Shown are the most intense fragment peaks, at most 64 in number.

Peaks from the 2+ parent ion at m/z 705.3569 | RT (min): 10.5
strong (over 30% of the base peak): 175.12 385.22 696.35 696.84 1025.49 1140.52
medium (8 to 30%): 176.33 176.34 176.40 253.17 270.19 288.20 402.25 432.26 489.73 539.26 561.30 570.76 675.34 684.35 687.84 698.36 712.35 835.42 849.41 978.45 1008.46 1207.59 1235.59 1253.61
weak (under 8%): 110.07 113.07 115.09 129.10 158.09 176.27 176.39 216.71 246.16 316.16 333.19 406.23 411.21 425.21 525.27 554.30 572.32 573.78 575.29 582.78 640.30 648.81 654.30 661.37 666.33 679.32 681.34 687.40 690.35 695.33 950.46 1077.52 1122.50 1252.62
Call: LRDW(kyn)HHEVSAR (90%)
Modified residues: oxidation to kynurenine on W4; Molecular formula: C60H92N22O18; Intensity explained: 74%; Backbone bonds with an ion: 10 of 10; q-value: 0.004; Neutral mass: 1408.699 Da
Fragment matches: precursor-NH3^2+ (696.84), y1 (175.12), y8 (1025.49), precursor-H2O^2+ (696.35), y9 (1140.52), b3 (385.22), y4 (432.26), y6 (698.36), b2-NH3 (253.17), y8-NH3 (1008.46), b7 (978.45), y7 (835.42), b7^2+ (489.73), b10 (1235.59), b8^2+ (539.26), a10 (1207.59), b5 (712.35), b2 (270.19), y5 (561.30), b6 (849.41), y9^2+ (570.76), H immonium (110.07), b9-H2O^2+ (573.78), b4 (575.29), b9^2+ (582.78), b6^2+ (425.21), y9-H2O (1122.50), y10^2+ (648.81), y3 (333.19), y6-NH3 (681.34), y2 (246.16), b8 (1077.52), y1-NH3 (158.09), b5-NH3 (695.33), y3-NH3 (316.16), a7 (950.46), y10-NH3^2+ (640.30)

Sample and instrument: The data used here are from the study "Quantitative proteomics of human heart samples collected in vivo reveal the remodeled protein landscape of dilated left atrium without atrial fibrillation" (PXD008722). The material is from Homo sapiens. The sample: material: right atrium biopsy; clinical group: mitral valve regurgitation; fraction: 10. The protease here was trypsin. Tandem mass spectra were obtained on Q Exactive by means of HCD fragmentation.